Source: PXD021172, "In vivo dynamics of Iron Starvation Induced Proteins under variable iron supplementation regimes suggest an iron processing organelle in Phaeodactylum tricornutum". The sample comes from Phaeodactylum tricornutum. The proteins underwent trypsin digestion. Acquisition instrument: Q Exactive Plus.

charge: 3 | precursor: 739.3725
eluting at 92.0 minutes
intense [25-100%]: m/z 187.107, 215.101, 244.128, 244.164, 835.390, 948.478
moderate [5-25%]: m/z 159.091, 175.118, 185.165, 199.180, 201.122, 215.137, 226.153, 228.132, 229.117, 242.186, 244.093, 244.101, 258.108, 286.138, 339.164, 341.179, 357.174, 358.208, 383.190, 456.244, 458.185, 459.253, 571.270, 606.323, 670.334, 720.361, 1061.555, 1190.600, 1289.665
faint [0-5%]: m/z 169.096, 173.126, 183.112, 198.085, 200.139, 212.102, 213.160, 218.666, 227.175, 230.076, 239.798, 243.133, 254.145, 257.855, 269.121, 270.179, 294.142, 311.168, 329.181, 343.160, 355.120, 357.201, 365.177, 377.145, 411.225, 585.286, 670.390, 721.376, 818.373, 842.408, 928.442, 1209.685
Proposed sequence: DVAGDLVEQVELIDNFTNPK, 99%
Mods: none
Chemical formula: C97H154N24O35
Precursor error: -2.3 ppm
Matched intensity: 79%
Backbone bonds with an ion: 16 of 19
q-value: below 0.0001
Taxon: Phaeodactylum tricornutum
Precursor neutral mass: 2215.096 Da
Residues the ladder does not order: D1-V2, E8-Q9, P19-K20
Fragment assignments:
mz,ion
187.107,a_2
835.390,y_7
215.101,b_2
244.164,y_2
948.478,y_8
357.174,int. VEQ
201.122,int. DL-CO
229.117,int. DL
244.093,int. AGD
358.208,y_3
720.361,y_6
286.138,b_3
571.270,b_6
1190.600,y_10
1061.555,y_9
459.253,y_4
670.334,b_7
185.165,int. LV-CO
341.179,y_3-NH3
606.323,y_5
258.108,int. EQ
199.180,int. LI-CO
339.164,int. VEQ-H2O
1289.665,y_11
456.244,int. VEQV
215.137,int. EL-CO
228.132,int. QV
226.153,y_2-H2O
458.185,b_5
230.076,int. DN
343.160,b_4
227.175,int. LI
212.102,int. NP
377.145,int. DNF
243.133,int. EL
213.160,int. LV
200.139,int. QV-CO